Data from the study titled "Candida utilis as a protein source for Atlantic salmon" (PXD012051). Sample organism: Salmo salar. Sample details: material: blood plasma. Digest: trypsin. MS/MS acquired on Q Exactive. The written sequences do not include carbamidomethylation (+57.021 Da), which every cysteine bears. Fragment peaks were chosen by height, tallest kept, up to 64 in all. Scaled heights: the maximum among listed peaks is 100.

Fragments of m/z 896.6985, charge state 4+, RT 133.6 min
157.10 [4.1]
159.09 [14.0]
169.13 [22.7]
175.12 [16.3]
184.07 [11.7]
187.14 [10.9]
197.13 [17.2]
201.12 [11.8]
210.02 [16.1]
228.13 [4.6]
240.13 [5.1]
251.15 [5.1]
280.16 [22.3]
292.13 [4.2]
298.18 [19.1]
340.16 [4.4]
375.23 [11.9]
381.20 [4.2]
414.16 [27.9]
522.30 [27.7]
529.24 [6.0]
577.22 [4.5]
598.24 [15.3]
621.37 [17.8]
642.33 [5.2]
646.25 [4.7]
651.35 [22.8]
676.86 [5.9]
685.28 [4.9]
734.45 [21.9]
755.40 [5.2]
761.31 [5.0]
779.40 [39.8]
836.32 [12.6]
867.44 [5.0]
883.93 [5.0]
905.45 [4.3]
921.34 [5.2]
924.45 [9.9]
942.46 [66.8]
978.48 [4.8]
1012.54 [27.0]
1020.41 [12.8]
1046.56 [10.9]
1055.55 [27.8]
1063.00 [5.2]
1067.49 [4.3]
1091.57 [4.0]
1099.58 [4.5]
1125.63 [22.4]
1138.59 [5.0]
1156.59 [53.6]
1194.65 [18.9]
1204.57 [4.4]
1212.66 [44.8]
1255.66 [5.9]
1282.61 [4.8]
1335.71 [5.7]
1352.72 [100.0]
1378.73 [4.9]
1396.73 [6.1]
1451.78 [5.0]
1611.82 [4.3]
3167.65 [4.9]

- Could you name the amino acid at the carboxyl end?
  Arginine (R)

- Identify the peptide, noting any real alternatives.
  1) GSLIIHIYDLSPSPNSDYCVPVTLYQEFTVR: 0.99

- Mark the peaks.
  - 175.12: y1
- 375.23: y3
- 522.30: y4
- 651.35: y5
- 779.40: y6
- 942.46: y7
- 1055.55: y8
- 1156.59: y9
- 1255.66: y10
- 1352.72: y11
- 676.86: y11^2
- 1451.78: y12
- 1611.82: y13
- 621.37: b6
- 734.45: b7
- 1012.54: b9
- 1125.63: b10
- 1212.66: b11
- 1396.73: b13
- 905.45: b17^2
- 381.20: y6-H2O^2
- 924.45: y7-H2O
- 1138.59: y9-H2O
- 240.13: b3-H2O
- 1194.65: b11-H2O
- 1378.73: b13-H2O
- 978.48: b18-NH3^2
- 169.13: internal-VP-CO
- 197.13: internal-VP
- 201.12: internal-SL
- 251.15: internal-IH
- 280.16: internal-LSP-H2O
- 292.13: internal-YQ
- 298.18: internal-LSP
- 414.16: internal-PNSD
- 529.24: internal-HIYD
- 577.22: internal-PNSDY
- 598.24: internal-PSPNSD

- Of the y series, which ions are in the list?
  y1, y3, y4, y5, y6, y7, y8, y9, y10, y11, y12 and y13.

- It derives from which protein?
  Complement C3 (LOC106569365, A0A1S3LZ12), residues 1429 to 1459.